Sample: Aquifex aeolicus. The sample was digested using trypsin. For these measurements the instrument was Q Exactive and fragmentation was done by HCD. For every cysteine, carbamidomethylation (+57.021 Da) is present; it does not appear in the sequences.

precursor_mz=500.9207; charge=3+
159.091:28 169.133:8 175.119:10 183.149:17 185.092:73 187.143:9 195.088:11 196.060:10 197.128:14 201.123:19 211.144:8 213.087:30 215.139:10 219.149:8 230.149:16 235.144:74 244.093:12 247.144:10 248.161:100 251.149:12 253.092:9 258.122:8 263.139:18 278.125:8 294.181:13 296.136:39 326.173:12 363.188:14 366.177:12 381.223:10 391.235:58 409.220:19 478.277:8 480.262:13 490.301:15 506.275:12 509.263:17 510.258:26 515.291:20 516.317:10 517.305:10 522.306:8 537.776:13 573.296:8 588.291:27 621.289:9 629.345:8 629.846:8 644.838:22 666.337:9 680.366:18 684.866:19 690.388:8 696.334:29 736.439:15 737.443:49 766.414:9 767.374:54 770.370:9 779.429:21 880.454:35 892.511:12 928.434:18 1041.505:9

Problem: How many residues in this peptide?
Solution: A total of 13 residues.

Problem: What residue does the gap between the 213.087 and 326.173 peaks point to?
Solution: For a gap of 113.086, the match is leucine or isoleucine (L/I), with residue mass 113.084.

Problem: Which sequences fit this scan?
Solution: DPITGHLAWFDTK
ID confidence: near certain

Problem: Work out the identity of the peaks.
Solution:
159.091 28 Imm-W
169.133 8 unknown
175.119 10 unknown
183.149 17 PI-CO internal
185.092 73 a2+
187.143 9 IT-CO internal
195.088 11 GH internal
196.060 10 unknown
197.128 14 IT-H2O internal
201.123 19 unknown
211.144 8 PI internal
213.087 30 b2+
215.139 10 IT internal
219.149 8 unknown
230.149 16 y2-H2O+
235.144 74 unknown
244.093 12 unknown
247.144 10 unknown
248.161 100 y2+
251.149 12 HL internal
253.092 9 unknown
258.122 8 AW internal
263.139 18 unknown
278.125 8 TGH-H2O internal
294.181 13 unknown
296.136 39 TGH internal
326.173 12 b3+
363.188 14 y3+
366.177 12 unknown
381.223 10 unknown
391.235 58 unknown
409.220 19 ITGH internal
478.277 8 unknown
480.262 13 unknown
490.301 15 unknown
506.275 12 PITGH internal
509.263 17 y8++
510.258 26 y4+
515.291 20 unknown
516.317 10 unknown
517.305 10 unknown
522.306 8 unknown
537.776 13 y9++
573.296 8 unknown
588.291 27 y10++
621.289 9 b6+
629.345 8 unknown
629.846 8 unknown
644.838 22 y11++
666.337 9 unknown
680.366 18 unknown
684.866 19 unknown
690.388 8 unknown
696.334 29 y5+
736.439 15 unknown
737.443 49 unknown
766.414 9 unknown
767.374 54 y6+
770.370 9 unknown
779.429 21 unknown
880.454 35 y7+
892.511 12 unknown
928.434 18 unknown
1041.505 9 unknown

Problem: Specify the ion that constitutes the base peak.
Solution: At m/z 248.161 the ion is y2+, which denotes the last 2 residues (TK), charge 1+.

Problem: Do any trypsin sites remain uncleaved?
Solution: Zero missed sites.